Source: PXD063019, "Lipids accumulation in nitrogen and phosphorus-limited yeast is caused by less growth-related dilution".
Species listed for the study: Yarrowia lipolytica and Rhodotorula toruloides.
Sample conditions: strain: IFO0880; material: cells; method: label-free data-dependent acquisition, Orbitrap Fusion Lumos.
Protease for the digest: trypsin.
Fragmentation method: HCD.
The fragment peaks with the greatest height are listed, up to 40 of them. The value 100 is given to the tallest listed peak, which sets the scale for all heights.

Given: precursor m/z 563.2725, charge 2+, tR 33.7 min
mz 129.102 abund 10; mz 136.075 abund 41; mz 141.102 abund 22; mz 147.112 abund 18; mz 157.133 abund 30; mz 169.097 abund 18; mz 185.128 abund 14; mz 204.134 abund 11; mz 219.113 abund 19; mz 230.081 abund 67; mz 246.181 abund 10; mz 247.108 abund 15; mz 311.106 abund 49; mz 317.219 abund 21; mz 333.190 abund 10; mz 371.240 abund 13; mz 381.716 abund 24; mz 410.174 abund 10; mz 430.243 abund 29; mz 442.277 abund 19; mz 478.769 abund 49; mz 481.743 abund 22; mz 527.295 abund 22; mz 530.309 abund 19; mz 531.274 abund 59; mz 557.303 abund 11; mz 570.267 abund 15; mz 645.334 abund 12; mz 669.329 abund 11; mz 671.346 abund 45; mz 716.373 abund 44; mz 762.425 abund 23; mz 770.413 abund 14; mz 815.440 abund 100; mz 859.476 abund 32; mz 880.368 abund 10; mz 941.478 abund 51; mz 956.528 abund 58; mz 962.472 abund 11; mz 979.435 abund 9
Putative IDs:
  YM[Oxidation]VADHFVK (almost certain, 99%)
Modified residues: oxidation on M2; Elemental formula: C52H76N12O14S; Theoretical neutral mass: 1124.5325 Da; Measured neutral mass: 1124.530 Da; Order not fixed by the main ion series: H6-F7
Annotated peaks: 147.112 y1, 246.181 y2, 530.309 y4, 645.334 y5, 716.373 y6, 815.440 y7, 962.472 y8, 481.743 y8++, 311.106 b2, 410.174 b3, 880.368 b7, 979.435 b8, 129.102 y1-H2O, 247.108 b2-CH4SO, 531.274 prec-CH4SO++, 136.075 Y immonium